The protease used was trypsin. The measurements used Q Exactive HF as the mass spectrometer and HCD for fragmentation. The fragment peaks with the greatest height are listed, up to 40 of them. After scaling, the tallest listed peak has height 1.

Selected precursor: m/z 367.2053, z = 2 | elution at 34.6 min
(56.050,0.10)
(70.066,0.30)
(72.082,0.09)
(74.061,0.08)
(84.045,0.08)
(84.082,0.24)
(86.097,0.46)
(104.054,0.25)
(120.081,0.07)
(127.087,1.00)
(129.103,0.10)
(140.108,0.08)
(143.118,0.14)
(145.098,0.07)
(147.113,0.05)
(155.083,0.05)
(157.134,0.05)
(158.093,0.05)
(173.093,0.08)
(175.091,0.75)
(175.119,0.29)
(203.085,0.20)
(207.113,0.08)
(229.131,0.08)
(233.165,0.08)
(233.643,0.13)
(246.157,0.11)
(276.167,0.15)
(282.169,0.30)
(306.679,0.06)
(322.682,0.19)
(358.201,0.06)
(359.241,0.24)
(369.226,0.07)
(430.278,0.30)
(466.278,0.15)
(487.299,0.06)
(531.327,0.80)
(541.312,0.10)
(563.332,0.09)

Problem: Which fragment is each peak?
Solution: 74.061 imm. T; 86.097 imm. L/I; 104.054 imm. M; 145.098 internal-TA-CO; 155.083 internal-TA-H2O; 158.093 y(1)-NH3; 173.093 internal-TA; 175.091 a(2); 175.119 y(1); 203.085 b(2); 229.131 y(2)-NH3; 246.157 y(2); 322.682 y(6)-H2O++; 358.201 prec-H2O++; 359.241 y(3); 430.278 y(4); 531.327 y(5)

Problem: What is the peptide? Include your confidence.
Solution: AMTALAR
Estimated confidence: 99%

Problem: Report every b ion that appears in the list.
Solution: b2.